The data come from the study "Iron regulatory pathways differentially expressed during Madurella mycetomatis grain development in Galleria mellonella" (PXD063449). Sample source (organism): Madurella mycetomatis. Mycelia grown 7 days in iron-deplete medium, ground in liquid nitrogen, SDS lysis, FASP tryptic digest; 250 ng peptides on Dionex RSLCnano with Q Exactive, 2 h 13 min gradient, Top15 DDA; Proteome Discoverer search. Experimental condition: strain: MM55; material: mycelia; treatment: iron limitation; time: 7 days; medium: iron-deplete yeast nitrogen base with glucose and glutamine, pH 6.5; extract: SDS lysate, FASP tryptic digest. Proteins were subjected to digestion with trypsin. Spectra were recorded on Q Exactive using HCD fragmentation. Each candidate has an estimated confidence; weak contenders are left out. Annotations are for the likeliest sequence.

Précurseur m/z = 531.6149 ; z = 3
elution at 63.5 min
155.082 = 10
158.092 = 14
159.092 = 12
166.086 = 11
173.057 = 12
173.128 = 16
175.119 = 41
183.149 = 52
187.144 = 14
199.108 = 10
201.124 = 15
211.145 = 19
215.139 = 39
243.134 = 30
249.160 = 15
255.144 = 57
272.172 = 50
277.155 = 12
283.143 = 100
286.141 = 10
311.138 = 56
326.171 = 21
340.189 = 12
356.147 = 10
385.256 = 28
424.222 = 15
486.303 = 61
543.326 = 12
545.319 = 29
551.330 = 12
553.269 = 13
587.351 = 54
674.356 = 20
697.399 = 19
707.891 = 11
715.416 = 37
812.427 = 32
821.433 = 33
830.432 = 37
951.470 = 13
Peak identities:
- 175.119: y1 +R
- 272.172: y2 +P
- 385.256: y3 +L
- 486.303: y4 +T
- 587.351: y5 +T
- 715.416: y7 +GA
- 830.432: y8 +D
- 311.138: b2 +FY
- 424.222: b3 +L
- 553.269: b4 +E
- 158.092: y1-NH3
- 255.144: y2-NH3
- 697.399: y7-H2O
- 812.427: y8-H2O
- 283.143: a2
- 173.057: DG internal
- 183.149: PI-CO internal
- 187.144: TL-CO internal
- 211.145: PI internal
- 215.139: TL internal
- 243.134: LE internal
- 249.160: YL-CO internal
- 277.155: YL internal
- 286.141: IDG internal
- 326.171: PID internal
- 340.189: LEP internal
Putative peptide: FYLEPIDGATTLPR, 99%
Molecular formula: C74H113N17O22 | Theoretical neutral mass: 1591.8246 Da | Matched intensity: 80% | Taxon: Madurella mycetomatis | Measured neutral mass: 1591.823 Da | Order not shown by the fragments: F1-Y2, P5-I6, G8-A9